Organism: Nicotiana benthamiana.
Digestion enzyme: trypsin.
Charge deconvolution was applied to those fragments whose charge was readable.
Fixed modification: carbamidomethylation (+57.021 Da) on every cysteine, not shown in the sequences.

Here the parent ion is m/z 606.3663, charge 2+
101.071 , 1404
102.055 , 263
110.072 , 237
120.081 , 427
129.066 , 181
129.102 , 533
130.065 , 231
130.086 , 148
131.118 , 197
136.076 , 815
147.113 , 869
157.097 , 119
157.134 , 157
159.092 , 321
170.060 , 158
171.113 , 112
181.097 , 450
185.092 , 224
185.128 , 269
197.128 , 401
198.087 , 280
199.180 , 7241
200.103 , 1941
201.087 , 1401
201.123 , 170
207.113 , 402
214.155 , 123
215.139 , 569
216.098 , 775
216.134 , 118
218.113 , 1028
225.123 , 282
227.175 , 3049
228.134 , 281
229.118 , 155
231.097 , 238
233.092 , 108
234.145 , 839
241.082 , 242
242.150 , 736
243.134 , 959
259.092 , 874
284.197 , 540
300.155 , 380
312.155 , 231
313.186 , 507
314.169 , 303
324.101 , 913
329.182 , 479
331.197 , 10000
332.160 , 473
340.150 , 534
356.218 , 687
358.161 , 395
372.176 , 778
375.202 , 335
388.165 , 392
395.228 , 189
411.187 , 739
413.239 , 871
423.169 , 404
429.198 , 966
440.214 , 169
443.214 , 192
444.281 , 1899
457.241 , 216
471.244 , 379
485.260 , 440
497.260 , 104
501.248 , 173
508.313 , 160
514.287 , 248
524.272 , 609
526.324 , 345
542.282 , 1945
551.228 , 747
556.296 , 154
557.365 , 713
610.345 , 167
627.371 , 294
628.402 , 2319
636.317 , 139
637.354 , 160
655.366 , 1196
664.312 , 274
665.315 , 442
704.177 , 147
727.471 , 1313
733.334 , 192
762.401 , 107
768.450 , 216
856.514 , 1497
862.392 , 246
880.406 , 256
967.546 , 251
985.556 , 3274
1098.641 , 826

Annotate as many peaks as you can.
147.113: y1, 234.145: y2, 331.197: y3, 444.281: y4, 557.365: y5, 628.402: y6, 727.471: y7, 856.514: y8, 985.556: y9, 1098.641: y10, 227.175: b2, 356.218: b3, 485.260: b4, 655.366: b6, 768.450: b7, 129.102: y1-H2O, 130.086: y1-NH3, 216.134: y2-H2O, 313.186: y3-H2O, 314.169: y3-NH3, 967.546: y9-H2O, 637.354: b6-H2O, 199.180: a2, 627.371: a6, 157.097: PS-CO internal, 157.134: AI-CO internal, 171.113: VA internal, 185.092: PS internal, 185.128: AI internal, 201.123: EV-CO internal, 215.139: LE-CO internal, 225.123: LE-H2O internal, 229.118: EV internal, 231.097: EE-CO internal, 241.082: EE-H2O internal, 243.134: LE internal, 259.092: EE internal, 284.197: VAI internal, 300.155: EVA internal, 340.150: EEV-H2O internal, 358.161: EEV internal, 372.176: LEE internal, 413.239: EVAI internal, 429.198: EEVA internal, 471.244: LEEV internal, 102.055: imm(E)

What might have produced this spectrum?
* ILEEVAIIPSK, 99%

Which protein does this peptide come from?
40S ribosomal protein S17-like (LOC104219565, A0A1U7VQ77, Nicotiana sylvestris), residues 34 to 44 (other genes whose proteins hold it: 7).

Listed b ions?
b2, b3, b4, b6 and b7.